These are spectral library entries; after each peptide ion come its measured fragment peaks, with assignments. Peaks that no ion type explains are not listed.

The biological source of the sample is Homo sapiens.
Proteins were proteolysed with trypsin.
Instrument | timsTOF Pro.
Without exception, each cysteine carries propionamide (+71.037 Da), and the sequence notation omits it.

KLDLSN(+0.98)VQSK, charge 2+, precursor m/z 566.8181
234.146 12 (y2); 242.188 6 (b2);
329.221 9 (a3); 339.207 6 (b3-H2O);
344.193 11 (y3-H2O); 345.178 23 (y3-NH3);
357.215 26 (b3); 362.206 27 (y3);
415.219 9 (int LSN(+0.98)V); 431.179 20 (int DLSN(+0.98));
442.303 13 (a4); 443.264 8 (y4-H2O);
452.286 6 (b4-H2O); 461.276 25 (y4);
470.299 12 (b4); 557.336 12 (b5);
557.810 7 (prec-H2O²⁺); 558.307 32 (prec-NH3²⁺);
576.299 25 (y5); 655.333 8 (b6-NH3);
663.333 98 (y6); 672.359 47 (b6);
743.432 10 (a7); 753.417 6 (b7-H2O);
771.426 33 (b7); 776.415 46 (y7);
873.428 13 (y8-H2O); 874.430 17 (y8-NH3);
881.479 6 (b8-H2O); 891.441 100 (y8);
899.480 30 (b8); 986.517 16 (b9);
1004.523 69 (y9)
Estimated confidence: 0.99

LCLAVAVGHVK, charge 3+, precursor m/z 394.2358
246.182 43 (y2); 288.140 48 (b2);
294.156 64 (int VGH); 359.178 57 (int CLA);
365.197 31 (int AVGH); 365.231 29 (y3-H2O);
383.243 31 (y3); 401.228 45 (b3);
440.266 66 (y4); 472.261 31 (b4);
539.325 100 (y5); 610.364 84 (y6);
709.441 40 (y7); 780.469 49 (y8)
Estimated confidence: 0.99